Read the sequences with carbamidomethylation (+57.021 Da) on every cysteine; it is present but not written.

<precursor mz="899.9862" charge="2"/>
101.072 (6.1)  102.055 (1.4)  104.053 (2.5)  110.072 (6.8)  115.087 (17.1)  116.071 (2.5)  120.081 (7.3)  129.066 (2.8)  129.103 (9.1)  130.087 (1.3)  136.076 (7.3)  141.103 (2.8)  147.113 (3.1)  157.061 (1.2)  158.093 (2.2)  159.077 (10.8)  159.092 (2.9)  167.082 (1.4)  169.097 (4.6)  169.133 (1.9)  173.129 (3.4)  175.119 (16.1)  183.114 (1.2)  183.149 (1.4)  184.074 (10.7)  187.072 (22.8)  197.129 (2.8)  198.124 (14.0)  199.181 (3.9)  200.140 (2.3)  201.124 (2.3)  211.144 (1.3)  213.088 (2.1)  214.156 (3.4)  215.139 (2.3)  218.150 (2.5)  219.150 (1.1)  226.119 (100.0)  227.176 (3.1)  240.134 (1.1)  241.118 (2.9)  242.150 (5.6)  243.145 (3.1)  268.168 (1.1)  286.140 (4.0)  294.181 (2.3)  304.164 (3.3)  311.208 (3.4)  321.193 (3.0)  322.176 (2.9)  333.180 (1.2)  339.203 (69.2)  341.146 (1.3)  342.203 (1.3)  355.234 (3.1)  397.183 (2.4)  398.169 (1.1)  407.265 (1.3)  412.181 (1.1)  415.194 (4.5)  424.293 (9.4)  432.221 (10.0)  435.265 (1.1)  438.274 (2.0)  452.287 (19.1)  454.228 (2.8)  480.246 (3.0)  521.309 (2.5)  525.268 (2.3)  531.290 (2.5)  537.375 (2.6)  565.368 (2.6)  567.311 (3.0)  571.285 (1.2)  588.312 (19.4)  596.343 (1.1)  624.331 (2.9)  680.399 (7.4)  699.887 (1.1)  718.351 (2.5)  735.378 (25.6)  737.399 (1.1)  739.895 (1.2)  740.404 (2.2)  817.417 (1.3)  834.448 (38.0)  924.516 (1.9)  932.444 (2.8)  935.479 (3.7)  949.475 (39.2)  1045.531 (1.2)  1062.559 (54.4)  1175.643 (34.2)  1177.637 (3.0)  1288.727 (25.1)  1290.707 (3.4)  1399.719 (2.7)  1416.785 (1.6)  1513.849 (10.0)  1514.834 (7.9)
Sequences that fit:
1. DAVPQLILDVFGVQER	99%
Modifications: none
Elemental formula: C81H131N21O25
Theoretical neutral mass: 1797.9625 Da
Precursor mass error: -2.6 ppm
Intensity explained: 77%
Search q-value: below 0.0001
Species: Neurospora crassa
Precursor neutral mass: 1797.958 Da
Stretches of unproven order: D1-A2
Peak labels: 101.07 is immonium Q, 102.06 is immonium E, 120.08 is immonium F, 158.09 is y1-NH3, 159.08 is a2, 169.13 is internal-VP-CO, 175.12 is y1, 187.07 is b2, 197.13 is internal-VP, 198.12 is internal-PQ-CO, 199.18 is internal-LI-CO, 214.16 is internal-QL-CO, 226.12 is internal-PQ, 227.18 is internal-LI, 242.15 is internal-QL, 268.17 is internal-AVP, 286.14 is b3, 304.16 is y2, 339.20 is internal-PQL, 342.20 is internal-ILD, 355.23 is internal-QLI, 415.19 is y3-NH3, 432.22 is y3, 438.27 is internal-VPQL, 452.29 is internal-PQLI, 531.29 is y4, 565.37 is internal-PQLIL, 571.29 is y5-NH3, 588.31 is y5, 596.34 is a6, 624.33 is b6, 680.40 is internal-PQLILD, 699.89 is y12-H2O(2+), 718.35 is y6-NH3, 735.38 is y6, 817.42 is y7-NH3, 834.45 is y7, 932.44 is y8-NH3, 949.48 is y8, 1045.53 is y9-NH3, 1062.56 is y9, 1175.64 is y10, 1288.73 is y11, 1416.79 is y12, 1513.85 is y13

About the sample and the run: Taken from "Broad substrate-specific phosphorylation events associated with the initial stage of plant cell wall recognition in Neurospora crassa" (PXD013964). The sample originates from Neurospora crassa. Sample details: strain: FGSC 2489; genotype: wild type; medium: Vogel's salts, pre-grown on 2% sucrose; treatment: D-galacturonic acid + L-rhamnose; dose: 1 mM each; time: 2 minute. Digestion protease: trypsin. The experiment used Q Exactive as its mass spectrometer.